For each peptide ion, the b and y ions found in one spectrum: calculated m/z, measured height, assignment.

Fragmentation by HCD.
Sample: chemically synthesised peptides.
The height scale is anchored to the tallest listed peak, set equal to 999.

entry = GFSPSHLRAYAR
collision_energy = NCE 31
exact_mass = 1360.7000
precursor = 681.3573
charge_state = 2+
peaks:
175.119 <719> y1
205.097 <198> b2
292.129 <118> b3
443.754 <60> y7 2+
480.257 <337> y4
535.796 <287> y9 2+
558.783 <999> b10 2+
579.312 <188> y10 2+
594.301 <185> b11 2+
882.458 <95> b8
1116.558 <202> b10
1157.617 <72> y10
1187.596 <350> b11

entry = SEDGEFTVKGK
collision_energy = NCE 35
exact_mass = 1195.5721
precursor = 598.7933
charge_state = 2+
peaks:
147.113 <290> y1
204.134 <647> y2
217.082 <999> b2
332.109 <338> b3
332.229 <656> y3
340.211 <62> y6 2+
389.130 <78> b4
431.298 <253> y4
433.243 <83> y8 2+
490.756 <257> y9 2+
518.173 <59> b5
532.345 <347> y5
555.277 <85> y10 2+
679.414 <588> y6
808.456 <140> y7
865.478 <442> y8
980.505 <866> y9

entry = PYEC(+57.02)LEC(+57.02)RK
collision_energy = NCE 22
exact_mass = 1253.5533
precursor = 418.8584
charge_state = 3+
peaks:
147.113 <13> y1
232.126 <86> y3 2+
261.123 <59> b2
296.647 <14> y4 2+
303.214 <8> y2
353.189 <12> y5 2+
390.166 <27> b3
433.205 <110> y6 2+
463.245 <110> y3
497.726 <404> y7 2+
550.197 <100> b4
554.731 <17> b8 2+
579.258 <999> y8 2+
592.287 <88> y4
663.281 <23> b5
705.371 <22> y5
792.323 <9> b6
865.402 <22> y6

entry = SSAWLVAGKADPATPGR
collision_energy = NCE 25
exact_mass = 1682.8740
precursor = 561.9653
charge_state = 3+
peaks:
175.071 <67> b2
175.119 <32> y1
246.108 <47> b3
299.669 <214> y6 2+
329.193 <120> y3
357.182 <22> y7 2+
430.241 <84> y4
432.188 <180> b4
456.749 <54> y9 2+
485.259 <211> y10 2+
486.269 <44> b10 2+
520.778 <498> y11 2+
543.783 <41> b11 2+
545.272 <152> b5
570.312 <999> y12 2+
598.331 <419> y6
626.854 <899> y13 2+
644.340 <66> b6
713.358 <74> y7
715.377 <28> b7
719.894 <389> y14 2+
755.412 <209> y15 2+
772.399 <20> b8
784.395 <87> y8
798.928 <21> y16 2+
912.490 <22> y9
1040.548 <21> y11
1086.558 <83> b11